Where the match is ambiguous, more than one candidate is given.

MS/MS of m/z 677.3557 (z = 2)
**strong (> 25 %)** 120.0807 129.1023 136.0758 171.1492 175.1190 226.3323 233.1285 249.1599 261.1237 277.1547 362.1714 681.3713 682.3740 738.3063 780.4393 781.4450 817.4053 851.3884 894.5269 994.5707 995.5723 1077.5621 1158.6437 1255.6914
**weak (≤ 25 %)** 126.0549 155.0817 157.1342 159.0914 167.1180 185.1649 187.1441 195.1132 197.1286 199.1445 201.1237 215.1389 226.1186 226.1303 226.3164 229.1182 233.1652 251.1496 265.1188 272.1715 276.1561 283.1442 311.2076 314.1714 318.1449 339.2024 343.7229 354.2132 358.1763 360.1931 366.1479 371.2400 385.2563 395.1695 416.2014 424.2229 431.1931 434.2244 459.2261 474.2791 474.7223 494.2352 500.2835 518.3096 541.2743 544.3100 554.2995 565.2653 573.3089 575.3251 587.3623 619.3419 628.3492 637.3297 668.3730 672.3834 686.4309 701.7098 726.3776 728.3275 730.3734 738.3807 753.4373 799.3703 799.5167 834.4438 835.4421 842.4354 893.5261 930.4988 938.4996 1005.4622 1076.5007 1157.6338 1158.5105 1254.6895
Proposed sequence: LYFLSTEDLPR (confidence 0.99)
Mods: none
Elemental formula: C63H96N14O19
Precursor mass error: -0.6 ppm
Explained intensity: 18%
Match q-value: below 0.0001
Precursor neutral mass: 1352.697 Da
Stretches of unproven order: L1-Y2, T6-E7
Peaks accounted for: 120.0807 = immonium F; 136.0758 = immonium Y; 175.1190 = y1; 249.1599 = a2; 272.1715 = y2; 277.1547 = b2; 385.2563 = y3; 424.2229 = b3; 500.2835 = y4; 730.3734 = y6; 817.4053 = y7; 1077.5621 = y9
Probable co-eluting peptide: PPYTIVYFPVR (2+), giving 195.1132 = b2; 358.1763 = b3; 371.2400 = y3; 459.2261 = b4; 518.3096 = y4; 681.3713 = y5; 780.4393 = y6; 834.4438 = b7; 893.5261 = y7; 994.5707 = y8; 1157.6338 = y9; 1254.6895 = y10

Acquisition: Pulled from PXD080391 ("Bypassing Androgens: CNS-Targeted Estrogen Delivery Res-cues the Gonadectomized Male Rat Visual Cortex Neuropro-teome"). The sample under study is from Rattus norvegicus. Experimental condition: strain: Brown Norway; material: visual cortex. Enzyme used for proteolysis: trypsin. The mass spectrometer was Orbitrap Exploris 480.